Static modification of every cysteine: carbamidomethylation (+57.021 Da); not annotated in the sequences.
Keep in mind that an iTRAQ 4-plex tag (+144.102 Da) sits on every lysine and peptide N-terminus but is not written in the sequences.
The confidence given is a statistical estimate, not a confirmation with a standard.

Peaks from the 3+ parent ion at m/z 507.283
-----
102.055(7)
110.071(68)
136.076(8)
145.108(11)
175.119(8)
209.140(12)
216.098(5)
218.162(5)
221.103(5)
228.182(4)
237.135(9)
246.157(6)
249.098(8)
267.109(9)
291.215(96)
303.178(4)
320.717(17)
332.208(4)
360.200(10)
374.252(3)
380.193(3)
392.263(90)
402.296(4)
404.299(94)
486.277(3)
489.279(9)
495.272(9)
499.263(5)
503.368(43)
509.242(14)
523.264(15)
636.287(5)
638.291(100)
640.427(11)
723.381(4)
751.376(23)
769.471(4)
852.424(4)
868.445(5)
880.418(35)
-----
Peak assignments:
* 291.22 = y1
* 404.30 = y2
* 503.37 = y3
* 640.43 = y4
* 320.72 = y4^2
* 769.47 = y5
* 246.16 = b1
* 360.20 = b2
* 523.26 = b3
* 638.29 = b4
* 751.38 = b5
* 880.42 = b6
* 509.24 = b7^2
* 218.16 = a1
* 332.21 = a2
* 495.27 = a3
* 723.38 = a5
* 852.42 = a6
* 209.14 = internal HV-CO
* 237.14 = internal HV
* 249.10 = internal EH-H2O
* 267.11 = internal EH
* 380.19 = internal IEH
* 102.06 = E immonium
* 110.07 = H immonium
* 136.08 = Y immonium
* 145.11 = whole tag
Candidate: TNYDIEHVIK (high, 99%)
Modified residues: only the fixed ones | Molecular formula: C63[13C]6H110N16[15N]2O20 | Explained intensity: 81% | Bond coverage: 9 of 9 | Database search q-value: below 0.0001 | Source protein: Annexin A6 (Anxa6, P14824) | Organism: Mus musculus | Order not shown by the fragments: none

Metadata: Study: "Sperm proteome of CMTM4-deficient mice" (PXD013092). Origin (species): Mus musculus. The peptides result from digestion with trypsin. Note that the instrument was Q Exactive.